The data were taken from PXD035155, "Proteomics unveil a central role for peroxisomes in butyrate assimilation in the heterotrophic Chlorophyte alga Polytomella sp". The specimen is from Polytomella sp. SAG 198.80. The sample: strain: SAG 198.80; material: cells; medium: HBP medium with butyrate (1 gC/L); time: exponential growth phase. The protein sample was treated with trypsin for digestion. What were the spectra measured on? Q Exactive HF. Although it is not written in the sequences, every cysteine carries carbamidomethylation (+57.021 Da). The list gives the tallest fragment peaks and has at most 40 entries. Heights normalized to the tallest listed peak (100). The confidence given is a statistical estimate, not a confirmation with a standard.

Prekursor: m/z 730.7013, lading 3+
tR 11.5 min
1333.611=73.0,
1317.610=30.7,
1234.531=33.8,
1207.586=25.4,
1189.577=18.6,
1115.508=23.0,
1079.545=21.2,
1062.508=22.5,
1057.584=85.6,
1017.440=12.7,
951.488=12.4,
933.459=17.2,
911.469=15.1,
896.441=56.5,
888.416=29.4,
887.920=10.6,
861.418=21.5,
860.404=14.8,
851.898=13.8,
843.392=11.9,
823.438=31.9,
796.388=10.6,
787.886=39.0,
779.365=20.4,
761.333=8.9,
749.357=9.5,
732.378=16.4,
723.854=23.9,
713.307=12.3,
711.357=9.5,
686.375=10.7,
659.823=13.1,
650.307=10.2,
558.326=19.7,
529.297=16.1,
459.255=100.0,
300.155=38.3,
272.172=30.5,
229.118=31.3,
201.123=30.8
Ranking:
1. DIAVAEQQQQQQHQVPSGAK, 99%
Mods: none; Molecular formula: C91H148N30O33; Intensity explained: 45%; Bonds covered: 11 of 19; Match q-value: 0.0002; Measured neutral mass: 2189.082 Da
Ions assigned: y5 459.26, y6 558.33, y7 686.38, y8 823.44, y9 951.49, y10 1079.55, y13(2+) 732.38, y14(2+) 796.39, y16(2+) 896.44, b2 229.12, b3 300.16, y12-NH3(2+) 659.82, y13-NH3(2+) 723.85, y14-NH3(2+) 787.89, y16-NH3(2+) 887.92, a2 201.12